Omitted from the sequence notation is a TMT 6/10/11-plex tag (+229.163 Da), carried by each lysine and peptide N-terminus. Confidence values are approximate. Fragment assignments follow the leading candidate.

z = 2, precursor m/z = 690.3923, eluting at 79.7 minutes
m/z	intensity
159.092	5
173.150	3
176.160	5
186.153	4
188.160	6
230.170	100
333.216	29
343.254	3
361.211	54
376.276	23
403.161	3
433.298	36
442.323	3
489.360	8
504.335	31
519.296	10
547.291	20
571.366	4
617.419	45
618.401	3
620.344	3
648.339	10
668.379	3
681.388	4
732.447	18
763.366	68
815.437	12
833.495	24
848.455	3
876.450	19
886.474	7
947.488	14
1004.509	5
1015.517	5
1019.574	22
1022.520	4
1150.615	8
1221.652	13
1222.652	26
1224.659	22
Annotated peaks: 376.276 y(1); 433.298 y(2); 504.335 y(3); 617.419 y(4); 732.447 y(5); 833.495 y(6); 1019.574 y(7); 361.211 b(1); 547.291 b(2); 648.339 b(3); 763.366 b(4); 876.450 b(5); 947.488 b(6); 1004.509 b(7); 333.216 a(1); 519.296 a(2); 620.344 a(3); 848.455 a(5); 681.388 parent-H2O++; 403.161 internal WTD; 159.092 imm. W; 230.170 whole tag
Peptide matches:
1. MWTDLAGK	very strong, 99%
PTMs: only the fixed ones; Formula: C57[13C]8H104N12[15N]2O16S; Calculated mass: 1378.7685 Da; Error: +1.2 ppm; Bonds covered: 7 of 7; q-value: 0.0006; Residues the ladder does not order: none

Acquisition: Sample origin: Drosophila melanogaster. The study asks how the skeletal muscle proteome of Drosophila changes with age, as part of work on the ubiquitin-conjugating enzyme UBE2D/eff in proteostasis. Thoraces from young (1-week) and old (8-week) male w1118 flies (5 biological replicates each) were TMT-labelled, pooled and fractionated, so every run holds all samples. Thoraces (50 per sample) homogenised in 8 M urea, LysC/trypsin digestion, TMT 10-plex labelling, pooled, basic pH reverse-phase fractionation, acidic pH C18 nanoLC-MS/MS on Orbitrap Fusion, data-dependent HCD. Experimental condition: run type: fraction series; strain: w1118; material: thorax (skeletal muscle), male; mixed conditions: age 1 week and 8 weeks; fraction: 7. The proteins had been digested by trypsin. Instrument: Orbitrap Fusion; fragmentation: HCD.